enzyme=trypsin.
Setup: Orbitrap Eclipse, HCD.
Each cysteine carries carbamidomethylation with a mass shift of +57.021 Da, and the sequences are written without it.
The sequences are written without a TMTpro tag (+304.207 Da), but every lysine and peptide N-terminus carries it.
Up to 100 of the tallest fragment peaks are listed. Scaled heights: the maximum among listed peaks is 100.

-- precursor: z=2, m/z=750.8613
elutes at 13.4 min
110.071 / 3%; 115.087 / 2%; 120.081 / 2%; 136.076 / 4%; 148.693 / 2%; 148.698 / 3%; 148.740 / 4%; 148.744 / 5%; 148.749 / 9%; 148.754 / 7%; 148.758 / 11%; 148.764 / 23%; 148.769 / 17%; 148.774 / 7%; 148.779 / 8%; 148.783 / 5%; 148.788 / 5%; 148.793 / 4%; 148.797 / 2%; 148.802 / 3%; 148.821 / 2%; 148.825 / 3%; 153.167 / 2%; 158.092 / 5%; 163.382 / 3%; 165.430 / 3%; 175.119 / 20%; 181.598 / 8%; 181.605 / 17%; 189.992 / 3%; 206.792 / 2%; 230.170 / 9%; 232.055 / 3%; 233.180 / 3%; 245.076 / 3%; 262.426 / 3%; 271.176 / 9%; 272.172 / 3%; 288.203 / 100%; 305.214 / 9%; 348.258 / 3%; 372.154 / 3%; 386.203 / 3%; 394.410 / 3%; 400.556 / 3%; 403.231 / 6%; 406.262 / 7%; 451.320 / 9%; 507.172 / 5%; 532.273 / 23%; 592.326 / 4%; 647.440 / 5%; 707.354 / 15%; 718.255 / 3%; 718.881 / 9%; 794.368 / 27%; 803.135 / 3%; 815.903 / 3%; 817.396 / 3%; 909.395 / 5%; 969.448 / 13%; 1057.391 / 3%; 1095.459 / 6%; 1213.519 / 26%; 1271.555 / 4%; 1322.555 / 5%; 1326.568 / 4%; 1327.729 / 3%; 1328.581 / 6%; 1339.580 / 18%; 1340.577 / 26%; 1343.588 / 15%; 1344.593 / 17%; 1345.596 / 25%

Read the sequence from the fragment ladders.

The precursor has m/z 750.8613 and charge 2+, which gives a neutral mass of 1499.708 Da.

For the y series, read from the C-terminus and start from water plus a proton (19.018):
y1 175.119: +156.101 = R
y2 288.203: +113.084 = L/I
y3 403.231: +115.028 = D
y4 532.273: +129.042 = E
y6 794.368: +262.095 = a gap (could be D + F, or M + M, in either order)
y7 909.395: +115.027 = D
y? 1095.459: +186.064 = a gap (could be W, or A + D, or E + G, in either order)
How far from the last y ion to MH+? 405.26 = T with the terminal +304.21

Beginning at a proton (1.007), read the b ions from the N-terminus:
b1 406.262: +405.255 = T with the terminal +304.21
b? 592.326: +186.064 = a gap (could be W, or A + D, or E + G, in either order)
b? 707.354: +115.028 = D
b? 969.448: +262.094 = a gap (could be D + F, or M + M, in either order)
b? 1213.519: +244.071 = a gap (could be D + E, or M(+15.99) + P, in either order)
Taking water and the last b ion from MH+ leaves 269.19 = a gap (could be L/I + R, in either order)

That gives T{186.064}D{262.094}EDLR; these steps do not settle the rest. Any L could be I.

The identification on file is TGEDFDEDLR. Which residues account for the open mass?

186.064 = GE (calculated 186.064)
262.094 = FD (calculated 262.095)
Whole peptide: calculated 1499.706 Da, measured 1499.708.

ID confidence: very high
Matched peaks: 120.081 immonium F, 158.092 y1-NH3, 175.119 y1, 245.076 internal ED, 271.176 y2-NH3, 288.203 y2, 305.214 intact tag, 386.203 y3-NH3, 403.231 y3, 406.262 b1, 507.172 internal EDFD, 532.273 y4, 592.326 b3, 707.354 b4, 794.368 y6, 909.395 y7, 969.448 b6, 1095.459 y9, 1213.519 b8